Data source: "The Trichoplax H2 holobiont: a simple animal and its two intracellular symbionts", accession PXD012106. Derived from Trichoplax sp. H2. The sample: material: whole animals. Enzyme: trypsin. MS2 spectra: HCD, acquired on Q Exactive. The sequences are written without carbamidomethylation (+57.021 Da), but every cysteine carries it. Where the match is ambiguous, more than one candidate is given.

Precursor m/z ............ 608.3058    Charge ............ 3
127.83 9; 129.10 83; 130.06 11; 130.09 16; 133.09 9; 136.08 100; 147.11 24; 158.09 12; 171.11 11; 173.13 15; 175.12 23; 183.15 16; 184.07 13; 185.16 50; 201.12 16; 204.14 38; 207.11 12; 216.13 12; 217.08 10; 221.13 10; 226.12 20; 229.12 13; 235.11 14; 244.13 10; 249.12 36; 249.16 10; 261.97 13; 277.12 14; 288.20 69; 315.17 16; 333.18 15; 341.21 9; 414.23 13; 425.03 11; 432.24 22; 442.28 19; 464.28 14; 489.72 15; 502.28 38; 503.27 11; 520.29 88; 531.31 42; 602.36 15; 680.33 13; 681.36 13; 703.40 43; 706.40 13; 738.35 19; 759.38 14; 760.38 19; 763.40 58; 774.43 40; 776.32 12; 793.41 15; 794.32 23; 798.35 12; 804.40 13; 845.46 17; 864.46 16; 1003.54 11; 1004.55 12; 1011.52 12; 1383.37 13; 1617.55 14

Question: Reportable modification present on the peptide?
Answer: No modifications to list.

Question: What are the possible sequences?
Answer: FEDTTEALAAATAVVEGK [99%]

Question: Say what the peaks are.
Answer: 147.11 (y1) | 204.14 (y2) | 333.18 (y3) | 432.24 (y4) | 531.31 (y5) | 602.36 (y6) | 703.40 (y7) | 774.43 (y8) | 845.46 (y9) | 277.12 (b2) | 794.32 (b7) | 129.10 (y1-H2O) | 130.09 (y1-NH3) | 315.17 (y3-H2O) | 414.23 (y4-H2O) | 776.32 (b7-H2O) | 249.12 (a2) | 226.12 (AAT-H2O internal) | 244.13 (AAT internal)